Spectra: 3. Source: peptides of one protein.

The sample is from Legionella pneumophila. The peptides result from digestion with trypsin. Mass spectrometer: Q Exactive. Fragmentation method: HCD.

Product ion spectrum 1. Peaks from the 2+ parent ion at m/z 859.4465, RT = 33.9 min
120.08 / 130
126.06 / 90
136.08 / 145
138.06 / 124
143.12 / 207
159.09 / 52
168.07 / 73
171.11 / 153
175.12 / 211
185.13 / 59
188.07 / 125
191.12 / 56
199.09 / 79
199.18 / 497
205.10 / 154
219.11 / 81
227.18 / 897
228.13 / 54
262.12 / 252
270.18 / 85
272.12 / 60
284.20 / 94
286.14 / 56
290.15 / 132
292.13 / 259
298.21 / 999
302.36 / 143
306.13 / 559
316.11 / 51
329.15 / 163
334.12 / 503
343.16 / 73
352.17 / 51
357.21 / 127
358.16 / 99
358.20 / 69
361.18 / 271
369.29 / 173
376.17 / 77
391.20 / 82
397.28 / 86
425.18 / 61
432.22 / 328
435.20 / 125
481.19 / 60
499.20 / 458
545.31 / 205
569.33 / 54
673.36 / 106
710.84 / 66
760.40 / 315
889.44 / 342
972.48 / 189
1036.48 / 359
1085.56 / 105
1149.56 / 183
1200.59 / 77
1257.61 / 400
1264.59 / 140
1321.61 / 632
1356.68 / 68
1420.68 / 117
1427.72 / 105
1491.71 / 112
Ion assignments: 175.12 [y1 +R]; 290.15 [y2 +D]; 361.18 [y3 +A]; 432.22 [y4 +A]; 545.31 [y5 +L]; 673.36 [y6 +Q]; 760.40 [y7 +S]; 889.44 [y8 +E]; 1036.48 [y9 +M(+15.99)]; 1149.56 [y10 +L]; 1264.59 [y11 +D]; 1321.61 [y12 +G]; 1420.68 [y13 +V]; 710.84 [y13++]; 1491.71 [y14 +A]; 227.18 [b2 +LL]; 298.21 [b3 +A]; 397.28 [b4 +V]; 569.33 [b6 +GD]; 972.48 [y9-CH4SO]; 1085.56 [y10-CH4SO]; 1200.59 [y11-CH4SO]; 1257.61 [y12-CH4SO]; 1356.68 [y13-CH4SO]; 1427.72 [y14-CH4SO]; 199.18 [a2]; 369.29 [a4]; 143.12 [int(AV-CO)]; 171.11 [int(AV)]; 185.13 [int(LA)]; 228.13 [int(AVG)]; 272.12 [int(VGD)]; 284.20 [int(LAV)]; 286.14 [int(GDL)]; 343.16 [int(AVGD)]
What it could be:
#1 LLAVGDLM(+15.99)ESQLAADR: 0.99

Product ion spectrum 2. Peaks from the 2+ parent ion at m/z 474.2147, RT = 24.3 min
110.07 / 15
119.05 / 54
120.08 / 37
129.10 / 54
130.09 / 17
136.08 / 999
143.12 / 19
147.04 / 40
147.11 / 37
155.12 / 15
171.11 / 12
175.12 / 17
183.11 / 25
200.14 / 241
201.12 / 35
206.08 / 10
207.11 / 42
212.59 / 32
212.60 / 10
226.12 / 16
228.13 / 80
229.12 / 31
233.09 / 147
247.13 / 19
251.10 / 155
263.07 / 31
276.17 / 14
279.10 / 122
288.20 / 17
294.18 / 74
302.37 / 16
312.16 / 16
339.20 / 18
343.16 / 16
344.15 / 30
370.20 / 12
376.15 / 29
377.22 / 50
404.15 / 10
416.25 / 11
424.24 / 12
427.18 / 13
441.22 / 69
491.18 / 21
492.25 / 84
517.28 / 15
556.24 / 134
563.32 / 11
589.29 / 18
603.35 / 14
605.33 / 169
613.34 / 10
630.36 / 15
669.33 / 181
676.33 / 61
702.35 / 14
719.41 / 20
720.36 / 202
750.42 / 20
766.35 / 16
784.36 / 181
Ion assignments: 147.11 [y1 +K]; 294.18 [y2 +F]; 441.22 [y3 +M(+15.99)]; 556.24 [y4 +D]; 669.33 [y5 +I]; 784.36 [y6 +D]; 279.10 [b2 +YD]; 129.10 [y1-H2O]; 130.09 [y1-NH3]; 276.17 [y2-H2O]; 377.22 [y3-CH4SO]; 492.25 [y4-CH4SO]; 605.33 [y5-CH4SO]; 720.36 [y6-CH4SO]; 766.35 [y6-H2O]; 251.10 [a2]; 201.12 [int(DI-CO)]; 229.12 [int(DI)]; 263.07 [int(DM(+15.99))]; 344.15 [int(DID)]; 376.15 [int(IDM(+15.99))]; 491.18 [int(DIDM(+15.99))]; 120.08 [imm(F)]; 136.08 [imm(Y)]
What it could be:
#1 YDIDM(+15.99)FK: 0.99

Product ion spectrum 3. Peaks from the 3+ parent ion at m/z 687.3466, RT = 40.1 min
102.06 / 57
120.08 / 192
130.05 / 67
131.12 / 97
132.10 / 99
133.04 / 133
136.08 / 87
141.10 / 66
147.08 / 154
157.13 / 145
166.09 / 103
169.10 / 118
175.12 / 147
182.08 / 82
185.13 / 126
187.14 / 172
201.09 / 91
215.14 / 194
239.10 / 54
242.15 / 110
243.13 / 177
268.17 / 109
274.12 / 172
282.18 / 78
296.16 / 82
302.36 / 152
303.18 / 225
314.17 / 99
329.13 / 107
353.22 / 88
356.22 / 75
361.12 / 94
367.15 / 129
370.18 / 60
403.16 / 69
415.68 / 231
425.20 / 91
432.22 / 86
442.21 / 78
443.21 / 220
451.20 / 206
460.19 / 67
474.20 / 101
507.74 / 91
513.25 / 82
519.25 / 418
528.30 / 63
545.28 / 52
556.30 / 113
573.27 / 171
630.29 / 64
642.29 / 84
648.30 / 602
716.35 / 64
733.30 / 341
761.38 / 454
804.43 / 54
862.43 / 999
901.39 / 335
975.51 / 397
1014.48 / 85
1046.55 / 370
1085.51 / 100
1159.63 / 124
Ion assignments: 175.12 [y1 +R]; 303.18 [y2 +Q]; 432.22 [y3 +E]; 519.25 [y4 +S]; 648.30 [y5 +E]; 761.38 [y6 +I]; 862.43 [y7 +T]; 975.51 [y8 +I]; 1046.55 [y9 +A]; 1159.63 [y10 +L]; 274.12 [b2 +LC(+57.02)]; 403.16 [b3 +E]; 474.20 [b4 +A]; 573.27 [b5 +V]; 733.30 [b6 +C(+57.02)]; 901.39 [b8 +PA]; 1014.48 [b9 +L]; 1085.51 [b10 +A]; 630.29 [y5-H2O]; 545.28 [a5]; 141.10 [int(PA-CO)]; 157.13 [int(AL-CO)]; 169.10 [int(PA)]; 185.13 [int(AL)]; 187.14 [int(IT-CO)]; 201.09 [int(EA)]; 215.14 [int(IT)]; 243.13 [int(IE)]; 282.18 [int(PAL)]; 329.13 [int(C(+57.02)PA)]; 353.22 [int(PALA)]; 361.12 [int(C(+57.02)EA)]; 442.21 [int(C(+57.02)PAL)]; 460.19 [int(C(+57.02)EAV)]; 102.06 [imm(E)]; 133.04 [imm(C(cam))]
What it could be:
#1 LC(+57.02)EAVC(+57.02)PALAITIESEQR: 0.99

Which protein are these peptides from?
NADH-quinone oxidoreductase subunit I (nuoI, Q5ZRU6).

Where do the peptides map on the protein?
LCEAVCPALAITIESEQR (72-89), YDIDMFK (99-105), LLAVGDLMESQLAADR (144-159).

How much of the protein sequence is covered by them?
Covered residues: 41/166 (25%).